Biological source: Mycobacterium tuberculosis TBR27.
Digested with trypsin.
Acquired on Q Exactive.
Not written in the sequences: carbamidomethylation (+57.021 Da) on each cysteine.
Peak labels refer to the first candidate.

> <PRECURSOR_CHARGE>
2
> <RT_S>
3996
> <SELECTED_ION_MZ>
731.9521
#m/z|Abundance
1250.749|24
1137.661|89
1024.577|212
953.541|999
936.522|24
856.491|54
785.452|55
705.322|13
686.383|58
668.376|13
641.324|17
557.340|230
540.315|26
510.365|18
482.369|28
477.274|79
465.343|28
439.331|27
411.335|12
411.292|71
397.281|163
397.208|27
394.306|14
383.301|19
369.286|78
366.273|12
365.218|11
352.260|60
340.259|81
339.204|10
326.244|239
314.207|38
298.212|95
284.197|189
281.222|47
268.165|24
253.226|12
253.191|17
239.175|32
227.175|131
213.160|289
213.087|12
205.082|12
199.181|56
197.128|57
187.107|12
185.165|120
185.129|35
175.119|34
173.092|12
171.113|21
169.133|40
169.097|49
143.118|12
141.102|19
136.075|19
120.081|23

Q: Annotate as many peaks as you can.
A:
- 175.119: y1
- 557.340: y5
- 686.383: y6
- 785.452: y7
- 856.491: y8
- 953.541: y9
- 477.274: y9 2+
- 1024.577: y10
- 1137.661: y11
- 1250.749: y12
- 213.160: b2
- 326.244: b3
- 439.331: b4
- 510.365: b5
- 540.315: y5-NH3
- 668.376: y6-H2O
- 936.522: y9-NH3
- 185.165: a2
- 411.335: a4
- 482.369: a5
- 141.102: internal AP-CO
- 143.118: internal AV-CO
- 169.097: internal AP
- 171.113: internal AV
- 185.129: internal LA
- 199.181: internal LL-CO
- 227.175: internal LL
- 268.165: internal PAV
- 298.212: internal LLA
- 339.204: internal APAV
- 340.259: internal LLL
- 397.208: internal PAVE
- 411.292: internal LLLA

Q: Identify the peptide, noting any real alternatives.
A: VLLLAPAVEPALTR - 0.99

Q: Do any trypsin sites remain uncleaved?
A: It has none.

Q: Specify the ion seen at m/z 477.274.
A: Peak at m/z 477.274, assigned y9 2+: the last 9 residues (PAVEPALTR), charge 2+.